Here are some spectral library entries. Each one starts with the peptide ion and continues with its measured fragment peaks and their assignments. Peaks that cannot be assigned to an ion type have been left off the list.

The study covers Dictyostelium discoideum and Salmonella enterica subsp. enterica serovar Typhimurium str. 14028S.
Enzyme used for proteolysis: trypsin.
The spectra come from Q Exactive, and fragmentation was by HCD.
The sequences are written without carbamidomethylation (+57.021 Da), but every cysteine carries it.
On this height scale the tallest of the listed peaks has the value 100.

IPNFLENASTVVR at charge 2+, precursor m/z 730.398
(120.081, 33) = F immonium
(173.128, 7) = int. TV-CO
(175.119, 41) = y1+
(183.113, 5) = int. TV-H2O
(183.148, 25) = a2+
(201.122, 6) = int. TV
(211.143, 20) = b2+
(212.102, 74) = int. PN
(234.123, 9) = int. NF-CO
(243.133, 7) = int. LE
(262.119, 11) = int. NF
(274.185, 5) = y2+
(325.183, 16) = b3+
(359.170, 61) = int. PNF
(375.200, 7) = int. NFL
(444.256, 28) = a4+
(455.227, 6) = b4-NH3+
(472.253, 26) = b4+
(561.333, 19) = y5+
(601.291, 8) = int. PNFLE
(632.367, 22) = y6+
(665.339, 20) = y12-NH3++
(673.852, 85) = y12++
(721.886, 6) = parent-NH3++
(746.410, 49) = y7+
(875.453, 100) = y8+
(988.541, 85) = y9+
(1135.608, 51) = y10+
(1249.641, 55) = y11+
(1346.703, 10) = y12+
Confidence: 0.99

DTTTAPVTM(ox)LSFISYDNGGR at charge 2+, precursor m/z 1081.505
(169.133, 9) = int. PV-CO
(189.087, 7) = a2+
(197.128, 9) = int. PV
(217.080, 12) = b2+
(289.161, 11) = y3+
(298.172, 9) = int. PVT
(300.118, 29) = b3-H2O+
(401.166, 59) = b4-H2O+
(403.201, 40) = y4+
(445.209, 9) = int. PVTM(ox)
(472.202, 58) = b5-H2O+
(490.212, 11) = b5+
(518.225, 10) = y5+
(558.292, 16) = int. PVTM(ox)L
(681.289, 17) = y6+
(738.852, 8) = y13++
(768.324, 100) = y7+
(827.895, 17) = y15-H2O++
(836.893, 43) = y15++
(881.396, 40) = y8+
(1028.460, 47) = y9+
(1115.510, 70) = y10+
(1228.567, 32) = y11+
(1412.668, 15) = y13-CH4SO+
(1413.666, 15) = y13-CH4SO+ iso1
(1476.664, 15) = y13+
(1608.796, 92) = y15-CH4SO+
(1672.802, 63) = y15+
Confidence: 0.99

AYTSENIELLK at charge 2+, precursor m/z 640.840
(102.055, 4) = E immonium
(129.102, 14) = y1-H2O+
(130.086, 11) = y1-NH3+
(136.075, 92) = Y immonium
(147.112, 21) = y1+
(161.091, 6) = int. TS-CO
(171.076, 7) = int. TS-H2O
(189.086, 6) = int. TS
(207.112, 100) = a2+
(216.097, 4) = int. EN-CO
(217.082, 3) = int. SE
(228.133, 3) = int. NI
(235.107, 31) = b2+
(237.122, 4) = int. YT-CO
(242.185, 2) = y2-H2O+
(243.133, 2) = int. IE
(244.093, 3) = int. EN
(260.195, 12) = y2+
(265.118, 6) = int. YT
(331.123, 2) = int. SEN
(336.155, 6) = b3+
(339.165, 2) = int. ENI-H2O
(357.176, 5) = int. ENI
(373.279, 12) = y3+
(405.174, 3) = b4-H2O+
(432.171, 3) = int. TSEN
(470.259, 4) = int. NIEL
(502.321, 15) = y4+
(514.781, 4) = y9-H2O++
(596.316, 6) = y10-H2O++
(615.408, 6) = y5+
(631.832, 7) = parent-H2O++
(729.447, 13) = y6+
(761.341, 2) = b7-H2O+
(858.488, 15) = y7+
(945.520, 31) = y8+
(1046.568, 38) = y9+
Confidence: 0.99

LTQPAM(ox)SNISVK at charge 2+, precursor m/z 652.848
(101.071, 61) = Q immonium
(129.102, 13) = y1-H2O+
(130.086, 9) = y1-NH3+
(147.112, 20) = y1+
(187.144, 17) = a2+
(197.128, 37) = b2-H2O+
(212.102, 3) = int. TQ-H2O
(215.138, 11) = b2+
(230.113, 12) = int. TQ
(246.179, 6) = y2+
(316.132, 4) = int. PAM(ox)
(325.186, 29) = b3-H2O+
(333.212, 14) = y3+
(343.196, 4) = b3+
(446.298, 3) = y4+
(481.751, 48) = y9++
(517.206, 4) = int. PAM(ox)SN
(536.777, 42) = y10-H2O++
(630.285, 9) = int. PAM(ox)SNI
(647.370, 16) = y6+
(794.400, 11) = y7+
(865.433, 9) = y8+
(898.495, 55) = y9-CH4SO+
(962.494, 100) = y9+
(1073.522, 4) = y10-NH3+
Confidence: 0.99

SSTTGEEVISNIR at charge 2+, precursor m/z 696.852
(102.055, 3) = E immonium
(147.076, 11) = a2+
(159.076, 4) = int. TG
(175.071, 10) = b2+
(175.106, 5) = int. TT-CO
(175.119, 15) = y1+
(185.092, 22) = int. TT-H2O
(187.071, 11) = int. GE
(203.102, 11) = int. TT
(258.108, 27) = b3-H2O+
(288.117, 10) = int. TGE
(288.200, 5) = y2+
(316.113, 10) = int. GEE
(359.154, 24) = b4-H2O+
(402.244, 11) = y3+
(416.174, 3) = b5-H2O+
(489.276, 68) = y4+
(545.219, 3) = b6-H2O+
(600.809, 11) = y11-H2O++
(602.360, 73) = y5+
(701.428, 62) = y6+
(830.471, 74) = y7+
(959.510, 37) = y8+
(998.519, 9) = y9-H2O+
(1016.535, 100) = y9+
(1117.576, 44) = y10+
Confidence: 0.99